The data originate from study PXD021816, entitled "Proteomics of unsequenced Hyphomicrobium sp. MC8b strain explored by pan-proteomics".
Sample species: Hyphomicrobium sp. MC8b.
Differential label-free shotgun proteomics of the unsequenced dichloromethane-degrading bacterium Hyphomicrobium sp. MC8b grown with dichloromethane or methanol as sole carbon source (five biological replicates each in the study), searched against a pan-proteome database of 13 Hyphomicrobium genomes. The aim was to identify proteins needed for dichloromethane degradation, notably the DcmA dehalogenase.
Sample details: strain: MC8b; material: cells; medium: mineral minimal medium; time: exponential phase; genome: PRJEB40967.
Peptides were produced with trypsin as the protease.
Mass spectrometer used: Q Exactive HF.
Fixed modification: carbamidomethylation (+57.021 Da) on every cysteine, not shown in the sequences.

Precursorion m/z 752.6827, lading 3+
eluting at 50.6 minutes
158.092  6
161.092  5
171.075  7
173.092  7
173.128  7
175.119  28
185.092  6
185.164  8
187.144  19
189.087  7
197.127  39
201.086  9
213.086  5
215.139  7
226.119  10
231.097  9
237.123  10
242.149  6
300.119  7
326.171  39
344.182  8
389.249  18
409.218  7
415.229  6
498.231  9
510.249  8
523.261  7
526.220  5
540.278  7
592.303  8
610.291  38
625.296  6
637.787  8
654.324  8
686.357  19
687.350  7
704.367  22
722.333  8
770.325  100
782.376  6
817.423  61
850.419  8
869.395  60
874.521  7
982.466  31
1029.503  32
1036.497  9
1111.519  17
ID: STEAHKTDGFAELVCSNSFR - 99%
Share of listed intensity explained: 49%
Bond coverage: 11 of 19
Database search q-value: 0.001
Neutral mass: 2255.026 Da
Residues whose order the peaks leave open: S1-T2, E3-H5, T7-A11, S18-F19
Marked peaks: y6 (770.325) | y7 (869.395) | y5 (610.291) | y8 (982.466) | y1 (175.119) | y9 (1111.519) | a5 (498.231) | TE internal (231.097) | EA internal (201.086) | b12(2+) (637.787) | b6 (654.324) | b3-18 (300.119) | b2-18 (171.075) | y4 (523.261) | EA-28 internal (173.092) | y3 (409.218) | b2 (189.087) | y1-17 (158.092) | b5 (526.220) | TE-18 internal (213.086) | a2 (161.092)